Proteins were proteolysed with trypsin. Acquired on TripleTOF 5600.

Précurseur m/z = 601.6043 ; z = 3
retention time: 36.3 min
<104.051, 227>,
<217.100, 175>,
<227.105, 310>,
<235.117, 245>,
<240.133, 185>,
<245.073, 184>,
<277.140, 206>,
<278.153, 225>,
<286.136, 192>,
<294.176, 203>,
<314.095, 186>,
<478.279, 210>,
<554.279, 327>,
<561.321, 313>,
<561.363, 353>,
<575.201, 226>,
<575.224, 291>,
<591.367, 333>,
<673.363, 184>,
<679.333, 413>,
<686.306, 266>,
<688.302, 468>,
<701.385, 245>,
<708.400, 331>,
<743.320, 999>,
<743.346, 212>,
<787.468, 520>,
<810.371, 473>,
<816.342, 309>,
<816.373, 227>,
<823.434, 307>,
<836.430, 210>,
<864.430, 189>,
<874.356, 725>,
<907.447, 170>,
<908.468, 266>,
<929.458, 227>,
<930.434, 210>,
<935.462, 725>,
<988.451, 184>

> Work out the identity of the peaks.
278.153 (y2 +MK) | 686.306 (y6) | 743.320 (y7 +G) | 874.356 (y8 +M) | 286.136 (b3 +VAD) | 575.224 (b5 +EC[Carbamidomethyl]) | 688.302 (b6 +I) | 816.342 (b7 +Q) | 929.458 (b8 +I) | 104.051 (imm. M)

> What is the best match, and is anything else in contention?
VADEC[Carbamidomethyl]IQIMGGM[Oxidation]GFMK
Confidence: 0.90
Also possible: VADEC[Carbamidomethyl]IQIMGGMGFM[Oxidation]K - 0.10
The site of the modification is ambiguous.

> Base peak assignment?
The ion y7 gives the peak at m/z 743.320; it corresponds to the last 7 residues (GGMGFMK), charge 1+.

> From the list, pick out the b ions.
b3, b5, b6, b7 and b8.